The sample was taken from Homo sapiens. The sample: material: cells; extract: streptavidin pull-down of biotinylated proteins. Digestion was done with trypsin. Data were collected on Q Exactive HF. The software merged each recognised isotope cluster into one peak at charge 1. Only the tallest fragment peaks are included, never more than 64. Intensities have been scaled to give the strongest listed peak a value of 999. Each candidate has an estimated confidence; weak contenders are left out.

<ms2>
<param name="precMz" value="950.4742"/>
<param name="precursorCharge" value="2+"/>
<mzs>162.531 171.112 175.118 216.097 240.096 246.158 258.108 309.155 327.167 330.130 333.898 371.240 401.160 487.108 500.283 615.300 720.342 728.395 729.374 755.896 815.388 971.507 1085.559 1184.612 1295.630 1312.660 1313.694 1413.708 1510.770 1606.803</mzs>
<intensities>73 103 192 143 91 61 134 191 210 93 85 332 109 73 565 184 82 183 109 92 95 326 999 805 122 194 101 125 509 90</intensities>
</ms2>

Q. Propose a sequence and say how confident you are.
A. SSTNPTQVNGSVIDEPVR - near certain, 99%

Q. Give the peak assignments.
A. 175.118 y1+ | 371.240 y3+ | 500.283 y4+ | 615.300 y5+ | 728.395 y6+ | 971.507 y9+ | 1085.559 y10+ | 1184.612 y11+ | 1312.660 y12+ | 1413.708 y13+ | 1510.770 y14+ | 755.896 y14++ | 815.388 b8+ | 1606.803 y15-H2O+ | 258.108 b3-H2O+ | 216.097 internal TN | 309.155 internal PTQ-H2O | 327.167 internal PTQ